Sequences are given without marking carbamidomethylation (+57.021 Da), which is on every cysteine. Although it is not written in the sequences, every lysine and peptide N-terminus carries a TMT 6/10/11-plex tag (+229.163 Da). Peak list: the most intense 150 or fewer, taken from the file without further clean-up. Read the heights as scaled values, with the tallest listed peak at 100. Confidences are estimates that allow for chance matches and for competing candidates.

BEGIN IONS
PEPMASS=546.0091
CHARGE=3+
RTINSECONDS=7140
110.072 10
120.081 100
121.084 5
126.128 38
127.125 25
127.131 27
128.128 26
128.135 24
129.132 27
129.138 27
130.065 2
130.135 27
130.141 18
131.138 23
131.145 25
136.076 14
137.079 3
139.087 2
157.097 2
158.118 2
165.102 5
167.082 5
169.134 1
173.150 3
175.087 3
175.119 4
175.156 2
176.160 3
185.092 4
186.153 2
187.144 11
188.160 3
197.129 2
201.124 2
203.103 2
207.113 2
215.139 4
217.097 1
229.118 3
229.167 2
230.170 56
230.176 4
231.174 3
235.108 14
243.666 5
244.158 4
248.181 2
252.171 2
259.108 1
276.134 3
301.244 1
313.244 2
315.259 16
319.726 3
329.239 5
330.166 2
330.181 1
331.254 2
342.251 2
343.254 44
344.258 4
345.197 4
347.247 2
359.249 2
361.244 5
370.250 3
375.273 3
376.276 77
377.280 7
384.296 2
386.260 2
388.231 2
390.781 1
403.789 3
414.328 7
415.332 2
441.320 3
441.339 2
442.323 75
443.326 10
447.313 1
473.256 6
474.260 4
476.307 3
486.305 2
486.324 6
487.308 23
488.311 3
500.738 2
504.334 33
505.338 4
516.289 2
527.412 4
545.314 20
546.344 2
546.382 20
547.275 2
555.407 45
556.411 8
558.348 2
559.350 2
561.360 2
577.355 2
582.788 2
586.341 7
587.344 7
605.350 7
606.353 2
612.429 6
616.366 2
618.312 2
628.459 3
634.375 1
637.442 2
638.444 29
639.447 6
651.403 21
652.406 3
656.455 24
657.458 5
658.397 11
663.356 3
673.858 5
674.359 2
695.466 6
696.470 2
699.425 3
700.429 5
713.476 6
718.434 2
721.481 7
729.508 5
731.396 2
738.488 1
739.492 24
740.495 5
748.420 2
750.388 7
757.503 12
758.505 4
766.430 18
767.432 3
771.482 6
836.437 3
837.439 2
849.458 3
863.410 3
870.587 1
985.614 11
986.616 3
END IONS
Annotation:
y1+ +K: 376.276
y2+ +Q: 504.334
y3+ +F: 651.403
y4+ +D: 766.430
b1+ +L: 343.254
b2+ +V: 442.323
b3+ +L: 555.407
b4+ +T: 656.455
b5+ +T: 757.503
b6+ +L: 870.587
b7+ +D: 985.614
y1-NH3+: 359.249
y2-H2O+: 486.324
y2-NH3+: 487.308
y2-NH3++: 244.158
y3-NH3+: 634.375
y4-H2O+: 748.420
b4-H2O+: 638.444
b5-H2O+: 739.492
a1+: 315.259
a2+: 414.328
a3+: 527.412
a4+: 628.459
a5+: 729.508
internal TT-H2O: 185.092
internal LT-CO: 187.144
internal LT-H2O: 197.129
internal LD-CO: 201.124
internal TT: 203.103
internal LT: 215.139
internal LD: 229.118
internal FQ: 276.134
internal TLD: 330.166
immonium F: 120.081
tag ion: 230.170
tag reporter: 126.128
tag reporter: 127.125
tag reporter: 127.131
tag reporter: 128.128
tag reporter: 128.135
tag reporter: 129.132
tag reporter: 129.138
tag reporter: 130.135
tag reporter: 130.141
tag reporter: 131.138
tag reporter: 131.145
immonium F 13C: 121.084
tag ion 13C: 231.174
b1+ 13C: 344.258
y1+ 13C: 377.280
a2+ 13C: 415.332
b2+ 13C: 443.326
y2-NH3+ 13C: 488.311
y2+ 13C: 505.338
b3+ 13C: 556.411
b4-H2O+ 13C: 639.447
y3+ 13C: 652.406
b4+ 13C: 657.458
b5-H2O+ 13C: 740.495
b5+ 13C: 758.505
y4+ 13C: 767.432
b7+ 13C: 986.616
Best match: LVLTTLDFQK
Conf.: near certain
Modified residues: only the fixed ones
Molecular formula: C71[13C]8H132N14[15N]2O20
Calculated monoisotopic mass: 1635.0013 Da
Precursor mass error: +2.6 ppm
Bonds covered: 9 of 9
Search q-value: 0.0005
Neutral mass: 1635.005 Da

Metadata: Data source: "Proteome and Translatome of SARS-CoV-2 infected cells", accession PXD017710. Origin (species): Homo sapiens. Sample details: run type: fraction series; material: cells; fraction: 7. The proteins had been digested by trypsin. Acquisition details: instrument Q Exactive HF, fragmentation HCD.